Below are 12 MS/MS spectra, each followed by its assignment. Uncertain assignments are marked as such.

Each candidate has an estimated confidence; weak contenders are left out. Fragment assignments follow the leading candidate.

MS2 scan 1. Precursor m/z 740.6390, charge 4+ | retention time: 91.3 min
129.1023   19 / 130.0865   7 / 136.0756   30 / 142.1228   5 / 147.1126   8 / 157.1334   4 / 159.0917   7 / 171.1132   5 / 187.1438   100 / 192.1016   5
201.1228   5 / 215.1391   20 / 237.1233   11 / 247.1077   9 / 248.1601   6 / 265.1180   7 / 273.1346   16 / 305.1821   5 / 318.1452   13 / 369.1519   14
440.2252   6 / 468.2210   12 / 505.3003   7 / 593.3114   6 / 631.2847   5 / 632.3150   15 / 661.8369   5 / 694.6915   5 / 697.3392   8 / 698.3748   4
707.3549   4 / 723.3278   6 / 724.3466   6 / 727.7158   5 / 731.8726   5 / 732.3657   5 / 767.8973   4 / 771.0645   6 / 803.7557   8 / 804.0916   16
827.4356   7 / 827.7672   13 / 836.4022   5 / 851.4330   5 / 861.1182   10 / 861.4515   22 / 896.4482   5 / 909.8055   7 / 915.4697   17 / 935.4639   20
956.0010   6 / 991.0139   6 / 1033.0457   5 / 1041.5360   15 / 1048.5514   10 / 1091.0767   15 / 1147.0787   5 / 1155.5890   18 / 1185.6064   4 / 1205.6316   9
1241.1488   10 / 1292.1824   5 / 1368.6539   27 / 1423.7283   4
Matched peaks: 187.14 is a2 | 136.08 is immonium Y | 861.45 is y15-NH3++ | 935.46 is y9 | 215.14 is b2 | 129.10 is y1-H2O | 1155.59 is y21++ | 915.47 is y25+++ | 804.09 is y22+++ isotope | 1091.08 is y20++ | 1041.54 is y19++ | 827.77 is y23+++ isotope | 237.12 is internal-YT-CO | 861.12 is y24+++ | 1048.55 is y10 | 247.11 is internal-YT-H2O | 803.76 is y22+++ | 147.11 is y1 | 505.30 is y5 | 130.09 is y1-NH3 | 265.12 is internal-YT | 827.44 is y23+++ | 593.31 is y11++ | 991.01 is y18++ | 956.00 is b17++ | 248.16 is y2 | 305.18 is y3 | 836.40 is y8 | 201.12 is internal-VT | 661.84 is y12++ | 694.69 is y19+++ | 171.11 is internal-AV | 1147.08 is y21-NH3++ | 727.72 is y20+++ | 707.35 is y7 | 1185.61 is y11
What it could be: {"TIYTAVEVTAGNRLFHHIVESDTVGTK via the M+1 peak": 0.99}
Formula: C131H208N36O42; Calculated monoisotopic mass: 2957.5247 Da; Matched intensity: 67%; Neutral mass: 2958.527 Da (M+1 peak)

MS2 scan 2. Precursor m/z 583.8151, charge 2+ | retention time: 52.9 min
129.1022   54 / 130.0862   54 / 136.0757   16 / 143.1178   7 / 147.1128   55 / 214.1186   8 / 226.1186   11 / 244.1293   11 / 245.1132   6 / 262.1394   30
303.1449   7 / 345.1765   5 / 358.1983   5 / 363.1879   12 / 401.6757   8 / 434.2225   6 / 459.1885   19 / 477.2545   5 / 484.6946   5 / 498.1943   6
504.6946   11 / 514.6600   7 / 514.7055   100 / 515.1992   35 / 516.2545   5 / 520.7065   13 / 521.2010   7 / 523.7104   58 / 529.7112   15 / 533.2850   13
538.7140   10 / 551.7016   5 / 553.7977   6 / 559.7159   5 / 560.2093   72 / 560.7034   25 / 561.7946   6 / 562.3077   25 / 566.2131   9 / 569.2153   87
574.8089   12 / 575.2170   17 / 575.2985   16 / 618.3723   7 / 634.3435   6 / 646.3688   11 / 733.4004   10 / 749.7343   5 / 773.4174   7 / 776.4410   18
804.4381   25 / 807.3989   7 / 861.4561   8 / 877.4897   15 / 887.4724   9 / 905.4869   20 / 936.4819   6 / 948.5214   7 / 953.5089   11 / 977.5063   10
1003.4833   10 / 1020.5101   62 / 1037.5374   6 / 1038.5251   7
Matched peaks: 1020.51 is b9 | 147.11 is y1 | 129.10 is y1-H2O | 130.09 is y1-NH3 | 262.14 is y2 | 804.44 is b7 | 905.49 is b8 | 776.44 is a7 | 136.08 is immonium Y | 575.30 is precursor-NH3++ | 877.49 is a8 | 533.29 is b4 | 363.19 is y3 | 574.81 is precursor-H2O++ | 646.37 is b5 | 953.51 is y8 | 244.13 is y2-H2O | 733.40 is b6 | 1003.48 is b9-NH3 | 887.47 is b8-H2O | 214.12 is b2 | 773.42 is y7-NH3 | 618.37 is a5 | 936.48 is y8-NH3 | 634.34 is y6 | 434.22 is y4 | 245.11 is y2-NH3 | 516.25 is b4-NH3 | 477.25 is y8++ | 345.18 is y3-H2O | 358.20 is b6-H2O++
What it could be: {"(+43.01)-GIYRISATDK": 0.90}
Formula: C50H83N15O17; Calculated monoisotopic mass: 1165.6091 Da; Matched intensity: 46%; Neutral mass: 1165.616 Da

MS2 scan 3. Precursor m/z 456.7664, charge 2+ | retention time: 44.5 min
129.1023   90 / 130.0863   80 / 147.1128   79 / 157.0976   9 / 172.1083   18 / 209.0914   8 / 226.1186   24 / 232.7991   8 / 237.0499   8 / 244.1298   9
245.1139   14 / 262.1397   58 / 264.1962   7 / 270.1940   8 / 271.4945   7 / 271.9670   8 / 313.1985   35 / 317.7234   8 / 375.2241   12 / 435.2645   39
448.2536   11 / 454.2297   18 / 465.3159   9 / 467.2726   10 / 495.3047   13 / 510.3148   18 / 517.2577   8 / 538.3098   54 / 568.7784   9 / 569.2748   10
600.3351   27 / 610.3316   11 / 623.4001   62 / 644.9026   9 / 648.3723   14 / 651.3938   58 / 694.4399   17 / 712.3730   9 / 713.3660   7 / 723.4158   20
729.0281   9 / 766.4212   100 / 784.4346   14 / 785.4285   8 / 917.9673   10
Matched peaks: 766.42 is b7 | 129.10 is a1 | 130.09 is y1-NH3 | 147.11 is y1 | 623.40 is a6 | 651.39 is b6 | 262.14 is y2 | 538.31 is b5 | 313.20 is b2 | 600.34 is y6 | 226.12 is internal-PGA | 454.23 is internal-PGALD | 510.31 is a5 | 245.11 is y2-NH3 | 375.22 is y3 | 448.25 is precursor-NH3++ | 467.27 is b4 | 157.10 is b1 | 244.13 is y2-H2O
What it could be: {"(+43.01)-LRPGALDK": 0.90}
Formula: C39H69N13O12; Calculated monoisotopic mass: 911.5189 Da; Matched intensity: 72%; Neutral mass: 911.518 Da

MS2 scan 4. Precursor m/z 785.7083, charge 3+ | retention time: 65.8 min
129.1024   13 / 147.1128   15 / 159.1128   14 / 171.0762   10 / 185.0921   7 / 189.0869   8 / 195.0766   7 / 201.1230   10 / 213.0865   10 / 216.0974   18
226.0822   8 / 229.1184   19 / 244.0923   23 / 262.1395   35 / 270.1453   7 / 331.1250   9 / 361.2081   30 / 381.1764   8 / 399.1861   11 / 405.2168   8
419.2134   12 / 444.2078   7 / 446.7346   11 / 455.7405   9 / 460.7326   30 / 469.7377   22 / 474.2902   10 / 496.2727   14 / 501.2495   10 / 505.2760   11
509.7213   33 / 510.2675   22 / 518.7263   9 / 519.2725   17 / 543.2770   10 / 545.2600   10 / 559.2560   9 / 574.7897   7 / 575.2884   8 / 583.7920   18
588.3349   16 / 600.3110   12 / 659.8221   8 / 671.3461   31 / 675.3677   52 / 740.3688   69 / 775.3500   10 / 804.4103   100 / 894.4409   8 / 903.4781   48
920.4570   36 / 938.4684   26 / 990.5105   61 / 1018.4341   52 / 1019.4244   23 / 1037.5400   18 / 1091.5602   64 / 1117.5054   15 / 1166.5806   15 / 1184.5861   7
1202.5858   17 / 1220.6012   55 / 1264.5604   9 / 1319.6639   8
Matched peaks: 804.41 is y7 | 740.37 is b7-H3PO4 | 1091.56 is y10 | 990.51 is y9 | 1220.60 is y11 | 675.37 is y6 | 1018.43 is b9-H2O | 903.48 is y8 | 262.14 is y2 | 509.72 is b9-H2O++ | 671.35 is b6 | 361.21 is y3 | 938.47 is b9-H3PO4 | 244.09 is b2 | 1019.42 is b9-NH3 | 469.74 is b9-H3PO4++ | 229.12 is internal-VE | 583.79 is b11-H3PO4++ | 1037.54 is b10-H3PO4 | 216.10 is a2 | 519.27 is b10-H3PO4++ | 1202.59 is y11-H2O | 588.33 is y5 | 147.11 is y1 | 1166.58 is b11-H3PO4 | 1117.51 is b10-H2O | 129.10 is y1-H2O | 419.21 is b8-H3PO4++ | 600.31 is b5 | 201.12 is internal-TV | 474.29 is y4 | 171.08 is internal-TS-H2O | 518.73 is b9++ | 1264.56 is b11 | 331.13 is internal-ESN | 559.26 is b10-H2O++ | 226.08 is b2-H2O | 1319.66 is y12 | 189.09 is internal-TS | 444.21 is internal-ESNI
What it could be: {"NETRVAS(+79.97)PTVETSVESNIVDK": 0.99}
Formula: C94H160N27O41P; Calculated monoisotopic mass: 2354.1003 Da; Matched intensity: 78%; Neutral mass: 2354.103 Da

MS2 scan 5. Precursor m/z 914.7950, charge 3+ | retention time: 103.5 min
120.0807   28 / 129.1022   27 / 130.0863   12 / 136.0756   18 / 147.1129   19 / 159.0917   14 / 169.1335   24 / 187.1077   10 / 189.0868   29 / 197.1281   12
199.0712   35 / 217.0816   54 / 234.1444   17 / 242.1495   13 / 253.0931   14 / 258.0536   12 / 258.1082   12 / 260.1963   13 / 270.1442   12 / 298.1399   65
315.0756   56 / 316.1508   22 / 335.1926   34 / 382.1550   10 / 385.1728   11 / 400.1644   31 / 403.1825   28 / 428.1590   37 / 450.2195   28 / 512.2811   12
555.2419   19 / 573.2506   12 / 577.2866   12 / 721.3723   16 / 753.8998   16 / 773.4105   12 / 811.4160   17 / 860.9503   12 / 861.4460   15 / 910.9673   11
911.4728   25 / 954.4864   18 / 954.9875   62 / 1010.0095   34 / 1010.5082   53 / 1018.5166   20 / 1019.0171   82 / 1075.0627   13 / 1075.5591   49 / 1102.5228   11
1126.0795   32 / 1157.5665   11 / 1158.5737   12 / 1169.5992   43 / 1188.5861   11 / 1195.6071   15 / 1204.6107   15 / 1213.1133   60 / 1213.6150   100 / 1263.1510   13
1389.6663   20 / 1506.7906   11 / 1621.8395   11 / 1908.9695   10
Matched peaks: 1213.62 is y23++ isotope | 1019.02 is y19++ | 298.14 is b3-H2O | 954.99 is y18++ | 1213.11 is y23++ | 217.08 is b2 | 1010.51 is b19++ | 1075.56 is y20++ | 1169.60 is y22++ | 199.07 is b2-H2O | 1010.01 is y19-H2O++ | 335.19 is y3 | 1126.08 is y21++ | 189.09 is a2 | 403.18 is b4 | 450.22 is y4 | 129.10 is y1-H2O | 911.47 is y17++ | 316.15 is b3 | 147.11 is y1 | 234.14 is y2 | 811.42 is y15++ | 721.37 is y7 | 753.90 is y14++ | 861.45 is y16++ isotope | 1204.61 is y23-NH3++ | 159.09 is y3-H2O++ | 242.15 is internal-IQ | 130.09 is y1-NH3 | 860.95 is y16++ | 573.25 is b6-H2O | 385.17 is b4-H2O | 1621.84 is y15 | 1102.52 is b11-NH3 | 1506.79 is y14 | 187.11 is internal-VS | 1908.97 is y18
What it could be: {"DTVSSTIQSTVDTTQRVAQ(+0.98)SAIDTSK via the M+2 peak": 0.50, "DTVSSTIQSTVDTTQ(+0.98)RVAQSAIDTSK via the M+2 peak": 0.35}
Neutral mass: 2741.363 Da (M+2 peak)

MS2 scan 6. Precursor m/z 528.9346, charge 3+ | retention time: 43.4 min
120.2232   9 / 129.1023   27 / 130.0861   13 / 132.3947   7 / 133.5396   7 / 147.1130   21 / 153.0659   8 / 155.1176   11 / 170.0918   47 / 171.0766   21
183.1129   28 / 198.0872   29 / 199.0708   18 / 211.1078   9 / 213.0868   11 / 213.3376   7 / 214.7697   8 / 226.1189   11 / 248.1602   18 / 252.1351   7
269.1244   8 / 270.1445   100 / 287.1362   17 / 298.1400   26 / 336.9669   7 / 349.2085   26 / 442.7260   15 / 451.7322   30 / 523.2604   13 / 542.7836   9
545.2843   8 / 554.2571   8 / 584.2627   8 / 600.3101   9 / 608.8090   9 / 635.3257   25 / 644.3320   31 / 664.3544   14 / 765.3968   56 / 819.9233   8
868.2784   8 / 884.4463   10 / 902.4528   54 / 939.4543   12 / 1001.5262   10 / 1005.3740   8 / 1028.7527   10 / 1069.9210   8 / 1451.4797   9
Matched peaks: 765.40 is y7 | 902.45 is y8 | 170.09 is internal-NT(-18.01)-CO | 451.73 is y8++ | 198.09 is internal-NT(-18.01) | 183.11 is internal-T(-18.01)V | 129.10 is y1-H2O | 298.14 is b3-H2O | 349.21 is y3 | 635.33 is y12++ | 147.11 is y1 | 248.16 is y2 | 199.07 is b2-H2O | 442.73 is y8-H2O++ | 664.35 is y6 | 130.09 is y1-NH3 | 523.26 is precursor-NH3+++ | 155.12 is internal-T(-18.01)V-CO | 1001.53 is y9 | 884.45 is y8-H2O | 542.78 is y10++ | 269.12 is internal-ANT(-18.01) | 584.26 is b6
What it could be: {"DTVANT(-18.01)VHTTVDTTK": 0.35, "DT(-18.01)VANTVHTTVDTTK": 0.30, "D(-18.01)TVANTVHTTVDTTK": 0.20}
Neutral mass: 1583.782 Da

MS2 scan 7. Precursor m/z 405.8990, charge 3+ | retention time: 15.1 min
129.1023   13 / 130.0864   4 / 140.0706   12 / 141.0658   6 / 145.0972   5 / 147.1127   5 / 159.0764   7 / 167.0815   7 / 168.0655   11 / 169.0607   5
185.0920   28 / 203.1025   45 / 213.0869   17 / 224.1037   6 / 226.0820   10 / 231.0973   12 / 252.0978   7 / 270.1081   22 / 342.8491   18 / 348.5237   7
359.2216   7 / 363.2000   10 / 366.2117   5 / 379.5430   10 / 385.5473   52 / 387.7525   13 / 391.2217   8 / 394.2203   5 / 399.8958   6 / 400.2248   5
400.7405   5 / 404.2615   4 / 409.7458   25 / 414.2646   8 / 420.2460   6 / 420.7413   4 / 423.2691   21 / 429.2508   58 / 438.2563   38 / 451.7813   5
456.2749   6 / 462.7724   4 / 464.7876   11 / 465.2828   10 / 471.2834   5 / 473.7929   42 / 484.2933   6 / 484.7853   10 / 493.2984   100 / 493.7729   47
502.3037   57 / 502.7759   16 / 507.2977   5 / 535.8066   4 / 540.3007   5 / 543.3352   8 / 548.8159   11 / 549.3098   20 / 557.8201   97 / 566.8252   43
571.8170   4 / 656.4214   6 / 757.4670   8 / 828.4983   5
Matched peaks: 493.30 is y9-H2O++ | 557.82 is y10-H2O++ | 502.30 is y9++ | 566.83 is y10++ | 473.79 is y8++ | 185.09 is a2 | 270.11 is b3 | 423.27 is y7++ | 213.09 is b2 | 387.75 is y6++ | 129.10 is y1-H2O | 464.79 is y8-H2O++ | 465.28 is y8-NH3++ | 543.34 is y4-NH3 | 414.26 is y7-H2O++ | 757.47 is y6-NH3 | 252.10 is b3-H2O | 159.08 is internal-GT | 141.07 is internal-GT-H2O | 399.90 is precursor-H2O+++ | 656.42 is y5-NH3 | 400.22 is precursor-NH3+++ | 147.11 is y1 | 828.50 is y7-NH3 | 130.09 is y1-NH3 | 404.26 is y3
What it could be: {"T(-18.01)EGTATIRTRK": 0.55, "TE(-18.01)GTATIRTRK": 0.30}
Neutral mass: 1214.675 Da

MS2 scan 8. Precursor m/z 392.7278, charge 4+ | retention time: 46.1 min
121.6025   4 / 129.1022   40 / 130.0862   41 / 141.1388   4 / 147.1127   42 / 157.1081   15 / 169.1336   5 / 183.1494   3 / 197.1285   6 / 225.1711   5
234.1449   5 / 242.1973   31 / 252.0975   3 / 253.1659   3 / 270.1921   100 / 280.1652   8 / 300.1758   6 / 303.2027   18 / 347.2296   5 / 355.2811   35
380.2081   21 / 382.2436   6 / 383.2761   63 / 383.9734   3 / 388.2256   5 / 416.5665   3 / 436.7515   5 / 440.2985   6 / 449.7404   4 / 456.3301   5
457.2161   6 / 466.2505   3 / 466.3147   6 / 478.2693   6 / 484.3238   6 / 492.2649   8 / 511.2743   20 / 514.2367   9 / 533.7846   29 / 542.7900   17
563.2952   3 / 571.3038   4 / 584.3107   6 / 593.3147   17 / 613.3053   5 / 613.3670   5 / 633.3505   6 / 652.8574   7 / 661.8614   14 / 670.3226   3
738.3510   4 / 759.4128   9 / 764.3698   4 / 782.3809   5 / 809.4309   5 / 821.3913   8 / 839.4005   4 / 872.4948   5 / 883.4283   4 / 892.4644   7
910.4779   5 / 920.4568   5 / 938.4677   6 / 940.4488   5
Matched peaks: 270.19 is b2 | 383.28 is b3 | 147.11 is y1 | 130.09 is y1-NH3 | 129.10 is y1-H2O | 355.28 is a3 | 242.20 is a2 | 533.78 is y10-H2O++ | 380.21 is y7++ | 303.20 is y3 | 593.31 is y11++ | 542.79 is y10++ | 661.86 is b12++ | 759.41 is y7 | 652.86 is b12-H2O++ | 633.35 is b11++ | 478.27 is y9++ | 484.32 is b4 | 197.13 is internal-T(-18.01)L | 466.31 is b4-H2O | 457.22 is internal-GRQD | 584.31 is y11-H2O++ | 436.75 is y8++ | 613.37 is b5 | 456.33 is a4 | 388.23 is precursor-H2O++++ | 169.13 is internal-T(-18.01)L-CO | 872.49 is y8 | 253.17 is b2-NH3
What it could be: {"RLLTET(-18.01)LGRQDGVK": 0.90}
Formula: C67H118N22O21; Calculated monoisotopic mass: 1566.8842 Da; Matched intensity: 74%; Neutral mass: 1566.882 Da

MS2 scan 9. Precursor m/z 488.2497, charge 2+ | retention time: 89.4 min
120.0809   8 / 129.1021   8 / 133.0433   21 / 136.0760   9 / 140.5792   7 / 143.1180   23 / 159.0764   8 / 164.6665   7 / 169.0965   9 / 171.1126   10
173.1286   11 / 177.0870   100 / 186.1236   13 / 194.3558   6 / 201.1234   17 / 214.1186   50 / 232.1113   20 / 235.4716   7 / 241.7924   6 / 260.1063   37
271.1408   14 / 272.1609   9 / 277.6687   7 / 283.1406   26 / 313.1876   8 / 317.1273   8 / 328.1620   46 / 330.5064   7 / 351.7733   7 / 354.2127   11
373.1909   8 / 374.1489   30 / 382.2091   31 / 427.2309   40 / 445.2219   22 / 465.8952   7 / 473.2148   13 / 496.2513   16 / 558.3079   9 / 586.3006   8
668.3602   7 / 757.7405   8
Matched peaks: 177.09 is y2 | 214.12 is b2 | 328.16 is b4 | 427.23 is b5 | 374.15 is internal-GGVC(+57.02) | 133.04 is immonium C(cam) | 271.14 is b3 | 186.12 is a2 | 272.16 is y3-H2O | 373.19 is internal-C(+57.02)VL | 313.19 is internal-VGGV | 159.08 is y2-H2O | 317.13 is internal-GVC(+57.02)
What it could be: {"(+43.01)-AVGGVC(+57.02)VLSA": 0.90}
Formula: C40H70N12O14S; Calculated monoisotopic mass: 974.4855 Da; Matched intensity: 49%; Neutral mass: 974.485 Da

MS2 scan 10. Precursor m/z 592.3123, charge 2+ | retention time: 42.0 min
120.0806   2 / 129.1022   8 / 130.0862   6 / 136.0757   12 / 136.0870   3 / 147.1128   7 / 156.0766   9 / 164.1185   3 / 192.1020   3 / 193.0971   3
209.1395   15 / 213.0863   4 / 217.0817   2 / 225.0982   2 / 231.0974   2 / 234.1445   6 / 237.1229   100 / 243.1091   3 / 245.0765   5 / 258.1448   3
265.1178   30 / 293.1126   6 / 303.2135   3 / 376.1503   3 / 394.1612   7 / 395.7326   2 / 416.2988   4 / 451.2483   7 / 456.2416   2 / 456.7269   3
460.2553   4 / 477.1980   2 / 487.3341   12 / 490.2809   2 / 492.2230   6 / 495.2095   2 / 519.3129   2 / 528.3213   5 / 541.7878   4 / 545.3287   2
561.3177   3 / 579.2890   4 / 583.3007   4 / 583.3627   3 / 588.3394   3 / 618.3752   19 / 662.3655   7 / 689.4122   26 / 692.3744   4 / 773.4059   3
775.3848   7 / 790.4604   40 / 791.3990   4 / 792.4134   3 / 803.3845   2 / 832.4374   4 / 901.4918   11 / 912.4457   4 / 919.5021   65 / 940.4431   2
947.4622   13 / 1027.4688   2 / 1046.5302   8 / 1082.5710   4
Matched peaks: 237.12 is a2 | 919.50 is y8 | 790.46 is y7 | 265.12 is b2 | 689.41 is y6 | 618.38 is y5 | 487.33 is y4 | 136.08 is immonium Y | 901.49 is y8-H2O | 129.10 is y1-H2O | 394.16 is b3 | 147.11 is y1 | 451.25 is y8-H2O++ | 130.09 is y1-NH3 | 293.11 is internal-YE | 583.30 is precursor-H2O++ | 460.26 is y8++ | 1082.57 is y9 | 416.30 is y3 | 541.79 is y9++ | 213.09 is internal-ET-H2O | 376.15 is b3-H2O | 303.21 is y2 | 231.10 is internal-ET | 395.73 is y7++ | 477.20 is b4-H2O | 495.21 is b4
What it could be: {"TYETAMAIRK": 0.99}
Formula: C51H86N14O16S; Calculated monoisotopic mass: 1182.6067 Da; Matched intensity: 72%; Neutral mass: 1182.610 Da; Cleavage: one end was not made by the enzyme

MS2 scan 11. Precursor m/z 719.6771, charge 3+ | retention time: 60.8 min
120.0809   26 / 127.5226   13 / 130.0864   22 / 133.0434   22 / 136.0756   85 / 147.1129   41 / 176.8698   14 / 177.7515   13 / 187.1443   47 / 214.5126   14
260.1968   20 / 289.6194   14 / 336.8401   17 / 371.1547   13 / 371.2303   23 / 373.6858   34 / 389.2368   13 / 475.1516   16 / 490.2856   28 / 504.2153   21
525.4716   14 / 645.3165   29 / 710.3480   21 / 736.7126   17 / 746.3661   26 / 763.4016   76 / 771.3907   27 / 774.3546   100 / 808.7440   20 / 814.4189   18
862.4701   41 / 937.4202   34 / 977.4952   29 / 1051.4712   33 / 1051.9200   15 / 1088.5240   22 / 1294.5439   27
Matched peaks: 774.35 is b6 | 136.08 is immonium Y | 763.40 is y6 | 187.14 is a2 | 862.47 is y7 | 147.11 is y1 | 373.69 is y6-NH3++ | 937.42 is b7 | 1051.47 is b8 | 645.32 is b5 | 977.50 is y8 | 490.29 is y4 | 1294.54 is b10 | 746.37 is y6-NH3 | 371.23 is y3-H2O | 130.09 is y1-NH3 | 133.04 is immonium C(cam) | 1088.52 is y9-NH3 | 504.22 is internal-C(+57.02)LTE | 260.20 is y2 | 389.24 is y3
What it could be: {"TIRNC(+57.02)EYNQDVC(+57.02)LTEIK via the M+1 peak": 0.99}
Formula: C89H146N26O32S2; Calculated monoisotopic mass: 2155.0038 Da; Matched intensity: 74%; Neutral mass: 2156.009 Da (M+1 peak)

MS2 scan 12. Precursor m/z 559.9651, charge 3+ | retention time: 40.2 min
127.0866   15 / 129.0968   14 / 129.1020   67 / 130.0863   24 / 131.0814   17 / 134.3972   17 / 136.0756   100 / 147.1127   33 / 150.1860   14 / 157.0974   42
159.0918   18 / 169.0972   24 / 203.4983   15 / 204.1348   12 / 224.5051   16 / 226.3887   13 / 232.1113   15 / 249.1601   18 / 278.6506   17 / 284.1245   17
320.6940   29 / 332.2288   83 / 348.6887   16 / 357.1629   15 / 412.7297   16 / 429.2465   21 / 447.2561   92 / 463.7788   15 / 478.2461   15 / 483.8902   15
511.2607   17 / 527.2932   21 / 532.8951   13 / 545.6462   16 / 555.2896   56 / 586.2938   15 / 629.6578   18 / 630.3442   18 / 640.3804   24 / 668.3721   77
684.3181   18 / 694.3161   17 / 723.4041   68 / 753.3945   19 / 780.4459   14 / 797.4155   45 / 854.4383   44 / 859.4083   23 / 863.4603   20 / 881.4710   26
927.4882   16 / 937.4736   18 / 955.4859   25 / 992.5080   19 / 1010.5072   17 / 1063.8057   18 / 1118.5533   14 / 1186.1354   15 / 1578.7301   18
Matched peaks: 136.08 is immonium Y | 447.26 is y3 | 332.23 is y2 | 668.37 is b6 | 723.40 is y5 | 129.10 is y1-H2O | 555.29 is b5 | 797.42 is b7 | 854.44 is b8 | 147.11 is y1 | 881.47 is y7 | 955.49 is b9 | 640.38 is a6 | 130.09 is y1-NH3 | 429.25 is y3-H2O | 527.29 is a5 | 863.46 is y7-H2O | 992.51 is y8-H2O | 937.47 is b9-H2O | 1010.51 is y8 | 412.73 is y6++ | 927.49 is a9 | 478.25 is b9++ | 1118.55 is b10
What it could be: {"TPREAIEGTYIDK(+57.02)K": 0.75}
Neutral mass: 1676.873 Da

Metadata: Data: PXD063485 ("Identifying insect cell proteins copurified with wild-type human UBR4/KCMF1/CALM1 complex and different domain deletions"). The sample material stems from Trichoplusia ni. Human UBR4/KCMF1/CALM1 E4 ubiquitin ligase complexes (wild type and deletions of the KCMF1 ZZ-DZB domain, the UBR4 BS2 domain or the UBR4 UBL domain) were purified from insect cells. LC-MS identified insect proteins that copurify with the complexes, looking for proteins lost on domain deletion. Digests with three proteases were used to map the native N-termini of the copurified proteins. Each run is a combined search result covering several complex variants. Conditions of this sample: strain: High Five cells; material: purified recombinant human UBR4/KCMF1/CALM1 complex with copurified insect proteins; extract: HisTrap affinity and size-exclusion purification. Proteins were subjected to digestion with trypsin. Fragmentation: HCD; instrument: Orbitrap Exploris 480.